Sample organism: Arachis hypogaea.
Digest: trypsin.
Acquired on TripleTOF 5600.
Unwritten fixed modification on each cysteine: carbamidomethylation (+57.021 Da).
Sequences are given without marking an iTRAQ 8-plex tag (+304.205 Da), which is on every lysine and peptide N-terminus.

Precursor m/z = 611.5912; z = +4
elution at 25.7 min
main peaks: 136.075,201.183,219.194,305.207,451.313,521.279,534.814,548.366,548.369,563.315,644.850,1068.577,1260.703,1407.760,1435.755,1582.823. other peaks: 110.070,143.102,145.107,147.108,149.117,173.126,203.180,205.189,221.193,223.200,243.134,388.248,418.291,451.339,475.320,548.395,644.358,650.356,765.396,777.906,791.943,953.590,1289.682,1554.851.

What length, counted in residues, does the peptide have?
It contains 13 residues.

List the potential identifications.
TDKN[+0.9840]GYFFLEAPK (confidence 98%)

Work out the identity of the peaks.
136.075: Imm-Y, 243.134: internal-LE, 305.207: cleaved tag, 451.313: y1, 521.279: b2, 534.814: b4^2, 548.369: y2, 563.315: b5^2, 644.850: b6^2, 953.590: b3, 1407.760: a7, 1435.755: b7, 1582.823: b8

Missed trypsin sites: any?
1, located after K3.

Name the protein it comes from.
Pistil-specific extensin-like protein (Ahy_B03g063206, A0A444ZWM9), residues 194 to 206; it is shared, with other genes numbering 1.

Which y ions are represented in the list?
y1 and y2.

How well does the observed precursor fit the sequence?
The deviation from the calculated m/z of 611.5963 is -8.4 ppm.